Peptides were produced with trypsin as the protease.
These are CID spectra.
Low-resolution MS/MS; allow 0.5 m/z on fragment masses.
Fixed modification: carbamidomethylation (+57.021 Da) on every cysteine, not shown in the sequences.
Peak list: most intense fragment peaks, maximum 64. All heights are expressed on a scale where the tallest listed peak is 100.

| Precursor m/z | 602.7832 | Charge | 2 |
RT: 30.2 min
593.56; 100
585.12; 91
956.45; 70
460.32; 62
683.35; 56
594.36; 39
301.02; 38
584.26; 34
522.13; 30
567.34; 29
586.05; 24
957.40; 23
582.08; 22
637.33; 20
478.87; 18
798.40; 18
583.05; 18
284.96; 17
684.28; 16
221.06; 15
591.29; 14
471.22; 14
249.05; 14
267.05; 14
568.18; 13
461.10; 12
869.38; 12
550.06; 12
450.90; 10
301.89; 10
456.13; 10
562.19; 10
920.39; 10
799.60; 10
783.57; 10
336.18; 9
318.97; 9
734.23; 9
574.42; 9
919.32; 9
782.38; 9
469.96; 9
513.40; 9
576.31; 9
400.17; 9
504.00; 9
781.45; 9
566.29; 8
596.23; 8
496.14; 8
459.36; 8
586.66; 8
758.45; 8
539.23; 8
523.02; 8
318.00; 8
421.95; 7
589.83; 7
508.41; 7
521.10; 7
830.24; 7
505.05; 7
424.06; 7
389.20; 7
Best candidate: TFSADPDAGPAR
P(correct): 0.99
Formula: C51H77N15O19
Theoretical neutral mass: 1203.5520 Da
Error: -0.1 ppm
Matched intensity: 39%
Cleavages seen: 6 of 11
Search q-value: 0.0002
Neutral mass: 1203.552 Da
Peak labels:
593.56; 100 "p-H2O^2+"
585.12; 91 "unassigned"
956.45; 70 "y10"
460.32; 62 "unassigned"
683.35; 56 "y7"
594.36; 39 "unassigned"
301.02; 38 "unassigned"
584.26; 34 "unassigned"
522.13; 30 "b5"
567.34; 29 "unassigned"
586.05; 24 "unassigned"
957.40; 23 "y10 13C"
582.08; 22 "unassigned"
637.33; 20 "unassigned"
478.87; 18 "y10^2+"
798.40; 18 "y8"
583.05; 18 "unassigned"
284.96; 17 "unassigned"
684.28; 16 "y7 13C"
221.06; 15 "a2"
591.29; 14 "unassigned"
471.22; 14 "y5"
249.05; 14 "b2"
267.05; 14 "unassigned"
568.18; 13 "unassigned"
461.10; 12 "unassigned"
869.38; 12 "y9"
550.06; 12 "unassigned"
450.90; 10 "unassigned"
301.89; 10 "unassigned"
456.13; 10 "unassigned"
562.19; 10 "unassigned"
920.39; 10 "unassigned"
799.60; 10 "y8 13C"
783.57; 10 "unassigned"
336.18; 9 "b3"
318.97; 9 "unassigned"
734.23; 9 "b7"
574.42; 9 "unassigned"
919.32; 9 "unassigned"
782.38; 9 "unassigned"
469.96; 9 "unassigned"
513.40; 9 "unassigned"
576.31; 9 "unassigned"
400.17; 9 "y4"
504.00; 9 "unassigned"
781.45; 9 "unassigned"
566.29; 8 "unassigned"
596.23; 8 "unassigned"
496.14; 8 "unassigned"
459.36; 8 "unassigned"
586.66; 8 "unassigned"
758.45; 8 "unassigned"
539.23; 8 "unassigned"
523.02; 8 "b5 13C"
318.00; 8 "b3-H2O"
421.95; 7 "unassigned"
589.83; 7 "unassigned"
508.41; 7 "unassigned"
521.10; 7 "unassigned"
830.24; 7 "unassigned"
505.05; 7 "unassigned"
424.06; 7 "unassigned"
389.20; 7 "b4-H2O"